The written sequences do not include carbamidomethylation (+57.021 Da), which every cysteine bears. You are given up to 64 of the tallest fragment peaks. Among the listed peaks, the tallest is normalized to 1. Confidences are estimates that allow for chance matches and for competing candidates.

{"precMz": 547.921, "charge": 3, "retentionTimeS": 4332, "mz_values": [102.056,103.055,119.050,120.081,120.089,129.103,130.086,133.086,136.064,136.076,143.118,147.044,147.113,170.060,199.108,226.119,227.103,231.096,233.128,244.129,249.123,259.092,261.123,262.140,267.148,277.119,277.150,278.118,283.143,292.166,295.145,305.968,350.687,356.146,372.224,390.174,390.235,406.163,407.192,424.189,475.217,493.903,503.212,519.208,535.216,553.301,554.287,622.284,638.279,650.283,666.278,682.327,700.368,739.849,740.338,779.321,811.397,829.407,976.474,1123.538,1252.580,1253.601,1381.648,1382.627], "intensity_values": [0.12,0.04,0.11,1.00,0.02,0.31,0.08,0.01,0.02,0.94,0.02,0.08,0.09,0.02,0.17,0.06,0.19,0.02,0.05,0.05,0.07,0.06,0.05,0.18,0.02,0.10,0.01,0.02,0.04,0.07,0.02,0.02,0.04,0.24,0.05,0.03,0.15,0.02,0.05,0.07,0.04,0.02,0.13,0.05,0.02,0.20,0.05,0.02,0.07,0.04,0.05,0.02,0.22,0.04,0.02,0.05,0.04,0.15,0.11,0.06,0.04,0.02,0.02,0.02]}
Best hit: YPEEFFEFYKDK
Posterior probability: 0.99
Modified residues: none
Formula: C81H104N14O23
Explained intensity: 90%
Cleavages seen: 11 of 11
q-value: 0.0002
Source protein: NAD-dependent protein deacetylase (npdA, Q18BG4)
Protein positions: 62-73
Organism: Clostridioides difficile
Precursor neutral mass: 1640.741 Da
Residues whose order the peaks leave open: none
Fragment matches:
ion	m/z
immonium E	102.056
immonium F	120.081
y1-H2O+	129.103
y1-NH3+	130.086
immonium Y	136.076
y1+	147.113
PE-CO internal	199.108
PE internal	227.103
EE-CO internal	231.096
a2+	233.128
y2-H2O+	244.129
EF-CO internal	249.123
EE internal	259.092
b2+	261.123
y2+	262.140
FF-CO internal	267.148
EF internal	277.119
y4++	277.150
YK internal	292.166
FF internal	295.145
y5++	350.687
PEE internal	356.146
y3-H2O+	372.224
b3+	390.174
y3+	390.235
EEF internal	406.163
YKD internal	407.192
EFF internal	424.189
PEEF internal	503.212
b4+	519.208
y4+	553.301
a5+	638.279
PEEFF internal	650.283
b5+	666.278
y10-H2O++	682.327
y5+	700.368
y11++	739.849
PEEFFE internal	779.321
y6-H2O+	811.397
y6+	829.407
y7+	976.474
y8+	1123.538
y9+	1252.580
y10+	1381.648

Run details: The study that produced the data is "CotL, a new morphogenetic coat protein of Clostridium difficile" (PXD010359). Species of origin: Clostridioides difficile 630. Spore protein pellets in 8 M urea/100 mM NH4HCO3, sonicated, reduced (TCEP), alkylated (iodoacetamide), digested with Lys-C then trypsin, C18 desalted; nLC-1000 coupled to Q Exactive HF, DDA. Recorded for this sample: strain: 630; material: spores; extract: total spore proteins, urea 8 M. Protein digestion was performed with trypsin. Peptides were fragmented with HCD and the spectra were recorded on Q Exactive HF.